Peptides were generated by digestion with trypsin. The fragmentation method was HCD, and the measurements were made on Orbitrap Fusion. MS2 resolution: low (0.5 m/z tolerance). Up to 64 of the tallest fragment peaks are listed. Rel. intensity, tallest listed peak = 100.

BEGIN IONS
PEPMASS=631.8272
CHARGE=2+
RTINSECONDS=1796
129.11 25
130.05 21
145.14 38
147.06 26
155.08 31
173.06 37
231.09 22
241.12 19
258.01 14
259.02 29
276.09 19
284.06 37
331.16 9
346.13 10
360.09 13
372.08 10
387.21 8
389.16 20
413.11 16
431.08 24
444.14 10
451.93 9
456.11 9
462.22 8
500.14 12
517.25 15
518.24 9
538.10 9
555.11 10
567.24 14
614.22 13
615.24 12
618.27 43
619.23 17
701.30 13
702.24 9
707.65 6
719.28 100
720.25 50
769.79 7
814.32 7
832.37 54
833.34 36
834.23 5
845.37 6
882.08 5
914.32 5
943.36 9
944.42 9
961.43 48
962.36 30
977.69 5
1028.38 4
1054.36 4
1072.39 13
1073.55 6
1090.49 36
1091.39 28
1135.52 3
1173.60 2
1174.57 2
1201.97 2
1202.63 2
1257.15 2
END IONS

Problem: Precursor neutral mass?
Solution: Using (m/z − 1.00728) × 2, the mass is 1261.640 Da.

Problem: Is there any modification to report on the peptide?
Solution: The answer is no.

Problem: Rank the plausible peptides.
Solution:
  ATEEITTQLEK [very high]

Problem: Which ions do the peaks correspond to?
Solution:
ion	m/z
y_1	147.06
y_2	276.09
y_3	389.16
y_4	517.25
y_5	618.27
y_6	719.28
y_6^2+	360.09
y_7	832.37
y_8	961.43
y_9	1090.49
b_2	173.06
b_4	431.08
y_1-18	129.11
y_2-18	258.01
y_2-17	259.02
y_3-17	372.08
y_4-17	500.14
y_6-18	701.30
y_7-18	814.32
y_8-18	943.36
y_9-18	1072.39
y_10-18	1173.60
b_2-18	155.08
b_3-18	284.06
b_4-18	413.11
a_2	145.14
y_5 iso1	619.23
y_6 iso1	720.25
y_7 iso1	833.34
y_8 iso1	962.36
y_9 iso1	1091.39

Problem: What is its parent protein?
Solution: Methionine aminopeptidase (LOC443662, Q6GNF9), residues 66 to 76.